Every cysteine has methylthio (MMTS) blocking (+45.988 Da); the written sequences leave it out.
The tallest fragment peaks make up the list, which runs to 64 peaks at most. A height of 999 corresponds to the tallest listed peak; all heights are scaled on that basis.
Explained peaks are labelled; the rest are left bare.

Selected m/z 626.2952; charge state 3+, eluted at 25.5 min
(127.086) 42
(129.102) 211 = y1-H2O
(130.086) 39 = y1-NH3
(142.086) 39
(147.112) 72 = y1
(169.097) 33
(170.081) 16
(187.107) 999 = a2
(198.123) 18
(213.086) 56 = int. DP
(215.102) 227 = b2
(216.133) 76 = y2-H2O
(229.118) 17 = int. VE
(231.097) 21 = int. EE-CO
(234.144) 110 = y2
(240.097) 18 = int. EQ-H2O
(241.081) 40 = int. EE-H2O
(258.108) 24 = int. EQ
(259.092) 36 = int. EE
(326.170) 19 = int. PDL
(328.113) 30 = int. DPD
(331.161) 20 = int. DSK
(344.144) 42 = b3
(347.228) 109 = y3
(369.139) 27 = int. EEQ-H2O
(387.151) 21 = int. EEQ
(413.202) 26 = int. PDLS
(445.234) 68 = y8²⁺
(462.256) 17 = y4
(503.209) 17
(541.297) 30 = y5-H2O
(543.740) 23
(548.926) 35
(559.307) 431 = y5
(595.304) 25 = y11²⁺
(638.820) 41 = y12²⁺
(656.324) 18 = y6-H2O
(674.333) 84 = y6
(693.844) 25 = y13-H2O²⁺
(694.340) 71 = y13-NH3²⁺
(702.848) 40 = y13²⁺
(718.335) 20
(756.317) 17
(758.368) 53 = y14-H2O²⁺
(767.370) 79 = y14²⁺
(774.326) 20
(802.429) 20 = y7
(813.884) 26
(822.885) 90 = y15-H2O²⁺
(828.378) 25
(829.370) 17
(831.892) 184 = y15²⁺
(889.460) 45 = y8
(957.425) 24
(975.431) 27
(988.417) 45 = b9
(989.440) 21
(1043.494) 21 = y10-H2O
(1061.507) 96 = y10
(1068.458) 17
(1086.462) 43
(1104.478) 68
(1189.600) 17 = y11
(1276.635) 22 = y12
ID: DVEEQSKGDSKDPDLSK, probability 99%
Monoisotopic mass: 1875.8698 Da | Mass error: -3.2 ppm | Intensity explained: 87% | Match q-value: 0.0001 | Observed mass: 1875.864 Da | Residues whose order the peaks leave open: D1-V2, G8-D9

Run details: The biological material was derived from Marchantia polymorpha. Peptides were produced with trypsin as the protease. Precursors were fragmented using HCD; instrument: Orbitrap Exploris 480.